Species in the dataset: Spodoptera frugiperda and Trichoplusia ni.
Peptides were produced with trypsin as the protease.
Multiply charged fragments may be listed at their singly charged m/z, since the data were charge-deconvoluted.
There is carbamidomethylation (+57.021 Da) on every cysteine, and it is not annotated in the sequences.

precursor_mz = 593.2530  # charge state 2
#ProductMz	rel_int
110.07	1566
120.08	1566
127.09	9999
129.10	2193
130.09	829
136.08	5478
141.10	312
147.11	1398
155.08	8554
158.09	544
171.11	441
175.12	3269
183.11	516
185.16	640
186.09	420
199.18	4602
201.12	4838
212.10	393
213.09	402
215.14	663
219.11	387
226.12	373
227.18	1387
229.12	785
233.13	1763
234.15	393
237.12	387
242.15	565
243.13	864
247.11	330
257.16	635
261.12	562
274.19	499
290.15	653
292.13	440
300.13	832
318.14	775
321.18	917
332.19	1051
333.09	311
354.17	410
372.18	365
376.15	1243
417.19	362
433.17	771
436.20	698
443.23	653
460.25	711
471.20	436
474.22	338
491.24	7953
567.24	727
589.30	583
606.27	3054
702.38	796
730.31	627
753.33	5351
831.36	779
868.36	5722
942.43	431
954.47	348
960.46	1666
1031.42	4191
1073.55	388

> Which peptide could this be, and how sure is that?
- GPYDFDGCVR	99%

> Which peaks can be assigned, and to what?
y1 175.12, y2 274.19, y4 491.24, y5 606.27, y6 753.33, y7 868.36, y8 1031.42, b2 155.08, b3 318.14, b4 433.17, y1-NH3 158.09, y2-NH3 257.16, y3-NH3 417.19, y4-NH3 474.22, b3-H2O 300.13, a2 127.09, a3 290.15, PY-CO internal 233.13, PY internal 261.12, DGC internal 333.09, PYD internal 376.15, F immonium 120.08, Y immonium 136.08

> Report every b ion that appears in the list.
b2, b3 and b4.